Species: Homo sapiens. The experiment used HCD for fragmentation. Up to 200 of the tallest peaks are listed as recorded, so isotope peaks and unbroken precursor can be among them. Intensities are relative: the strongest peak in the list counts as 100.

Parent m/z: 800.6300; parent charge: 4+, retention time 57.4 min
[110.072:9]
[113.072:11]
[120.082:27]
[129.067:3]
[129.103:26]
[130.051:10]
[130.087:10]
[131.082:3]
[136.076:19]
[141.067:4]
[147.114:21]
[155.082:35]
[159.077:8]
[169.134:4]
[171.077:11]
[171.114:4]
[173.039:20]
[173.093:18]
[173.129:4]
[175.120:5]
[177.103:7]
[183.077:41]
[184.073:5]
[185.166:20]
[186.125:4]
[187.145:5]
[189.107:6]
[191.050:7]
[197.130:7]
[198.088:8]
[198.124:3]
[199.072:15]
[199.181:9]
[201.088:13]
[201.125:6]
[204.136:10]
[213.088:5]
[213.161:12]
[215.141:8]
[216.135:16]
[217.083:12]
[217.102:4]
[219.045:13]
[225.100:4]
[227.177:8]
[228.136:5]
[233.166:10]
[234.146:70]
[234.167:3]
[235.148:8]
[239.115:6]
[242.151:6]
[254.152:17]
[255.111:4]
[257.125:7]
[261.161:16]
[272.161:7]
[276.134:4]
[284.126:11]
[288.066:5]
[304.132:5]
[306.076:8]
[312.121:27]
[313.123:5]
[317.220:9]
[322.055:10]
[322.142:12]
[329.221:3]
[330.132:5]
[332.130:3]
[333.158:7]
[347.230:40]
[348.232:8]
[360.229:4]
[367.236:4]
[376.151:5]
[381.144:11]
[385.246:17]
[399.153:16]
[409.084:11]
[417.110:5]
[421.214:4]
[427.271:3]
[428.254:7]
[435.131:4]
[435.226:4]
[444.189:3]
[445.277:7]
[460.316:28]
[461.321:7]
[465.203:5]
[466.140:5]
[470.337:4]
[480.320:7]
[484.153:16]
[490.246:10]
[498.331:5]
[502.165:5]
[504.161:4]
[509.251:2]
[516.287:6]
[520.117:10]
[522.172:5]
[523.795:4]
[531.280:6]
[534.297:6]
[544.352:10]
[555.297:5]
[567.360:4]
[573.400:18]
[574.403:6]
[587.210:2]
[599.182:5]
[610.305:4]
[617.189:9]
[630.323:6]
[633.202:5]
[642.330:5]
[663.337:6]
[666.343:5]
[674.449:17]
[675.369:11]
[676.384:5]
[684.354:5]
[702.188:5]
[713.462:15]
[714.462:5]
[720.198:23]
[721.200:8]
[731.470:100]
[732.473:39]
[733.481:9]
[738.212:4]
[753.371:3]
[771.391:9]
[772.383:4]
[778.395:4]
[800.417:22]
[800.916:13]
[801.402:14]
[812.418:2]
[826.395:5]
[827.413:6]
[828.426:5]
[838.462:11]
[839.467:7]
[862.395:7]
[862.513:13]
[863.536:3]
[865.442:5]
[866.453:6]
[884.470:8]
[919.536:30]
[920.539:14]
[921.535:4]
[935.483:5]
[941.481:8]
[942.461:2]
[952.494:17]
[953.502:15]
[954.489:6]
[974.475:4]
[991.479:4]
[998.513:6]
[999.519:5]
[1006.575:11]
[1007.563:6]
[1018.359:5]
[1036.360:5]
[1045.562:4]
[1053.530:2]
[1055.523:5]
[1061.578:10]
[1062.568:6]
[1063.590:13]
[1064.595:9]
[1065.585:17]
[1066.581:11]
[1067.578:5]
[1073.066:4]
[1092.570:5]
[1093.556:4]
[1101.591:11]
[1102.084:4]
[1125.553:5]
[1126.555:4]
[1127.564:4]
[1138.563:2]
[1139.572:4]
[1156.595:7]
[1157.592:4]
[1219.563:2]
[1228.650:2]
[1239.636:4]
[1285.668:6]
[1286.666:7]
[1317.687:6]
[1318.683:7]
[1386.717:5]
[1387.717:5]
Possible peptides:
1. SESC[Carbamidomethyl]DC[Carbamidomethyl]LQGFQLTHSLGGGTGSGMGTLLISK picked at isotope +1 | 90%
Modified residues: carbamidomethylation on C4 and carbamidomethylation on C6
Calculated mass: 3197.4791 Da
Bond coverage: 12 of 30
Precursor neutral mass: 3198.491 Da (M+1 peak)
Ions assigned:
immonium H: 110.072
immonium F: 120.082
y1-18: 129.103
y1-17: 130.087
y1: 147.114
b2-18: 199.072
y2-18: 216.135
b2: 217.083
internal-LGG: 228.136
y2: 234.146
y2 isotope: 235.148
internal-GTL-18: 254.152
internal-GTL: 272.161
y3-18: 329.221
internal-QGF: 333.158
y3: 347.230
y3 isotope: 348.232
internal-GTLL: 385.246
y4: 460.316
y4 isotope: 461.321
y5: 573.400
y5 isotope: 574.403
y6: 674.449
y7-18: 713.462
y7-18 isotope: 714.462
y7: 731.470
y7 isotope: 732.473
y7 2nd isotope: 733.481
y8: 862.513
y9: 919.536
y9 isotope: 920.539
y9 2nd isotope: 921.535
y10: 1006.575
y11: 1063.590
y11 isotope: 1064.595
y22-17^2: 1073.066
y15-18: 1317.687
y15-17: 1318.683